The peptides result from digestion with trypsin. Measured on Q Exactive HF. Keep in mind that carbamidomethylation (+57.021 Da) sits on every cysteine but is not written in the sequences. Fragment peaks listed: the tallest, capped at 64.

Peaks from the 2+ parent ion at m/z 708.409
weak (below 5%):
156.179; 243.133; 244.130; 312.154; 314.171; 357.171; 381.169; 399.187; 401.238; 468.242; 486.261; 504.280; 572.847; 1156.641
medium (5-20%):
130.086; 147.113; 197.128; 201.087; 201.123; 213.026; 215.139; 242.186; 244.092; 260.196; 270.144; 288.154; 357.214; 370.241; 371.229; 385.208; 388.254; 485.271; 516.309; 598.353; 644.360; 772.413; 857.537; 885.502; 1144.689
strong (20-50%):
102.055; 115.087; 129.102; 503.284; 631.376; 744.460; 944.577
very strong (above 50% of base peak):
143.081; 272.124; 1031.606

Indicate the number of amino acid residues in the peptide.
A total of 13 residues.

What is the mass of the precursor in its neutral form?
Taking the proton mass 1.00728 off the m/z and then multiplying by 2 gives 1414.803 Da.

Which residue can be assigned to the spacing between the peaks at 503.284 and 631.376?
The spacing comes out at 128.092. That corresponds to lysine (K), residue mass 128.095.

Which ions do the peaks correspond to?
147.113 [y1] | 260.196 [y2] | 388.254 [y3] | 503.284 [y4] | 631.376 [y5] | 744.460 [y6] | 857.537 [y7] | 944.577 [y8] | 1031.606 [y9] | 516.309 [y9^2] | 1144.689 [y10] | 572.847 [y10^2] | 143.081 [b2] | 272.124 [b3] | 385.208 [b4] | 129.102 [y1-H2O] | 130.086 [y1-NH3] | 242.186 [y2-H2O] | 371.229 [y3-NH3] | 485.271 [y4-H2O] | 115.087 [a2] | 244.130 [a3] | 357.214 [a4] | 201.087 [internal-AE] | 201.123 [internal-IS] | 215.139 [internal-EI-CO] | 243.133 [internal-EI] | 244.092 [internal-DQ] | 270.144 [internal-ISS-H2O] | 288.154 [internal-ISS] | 314.171 [internal-AEI] | 401.238 [internal-ISSI] | 102.055 [imm. E]

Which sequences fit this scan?
AAEISSILKDQIK (prob. 99%)

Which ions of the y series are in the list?
y1, y2, y3, y4, y5, y6, y7, y8, y9 and y10.

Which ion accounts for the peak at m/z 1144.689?
m/z 1144.689 is identified as y10, representing the last 10 residues (ISSILKDQIK), charge 1+.

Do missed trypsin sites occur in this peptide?
1 altogether: after K9.

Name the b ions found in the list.
b2, b3 and b4.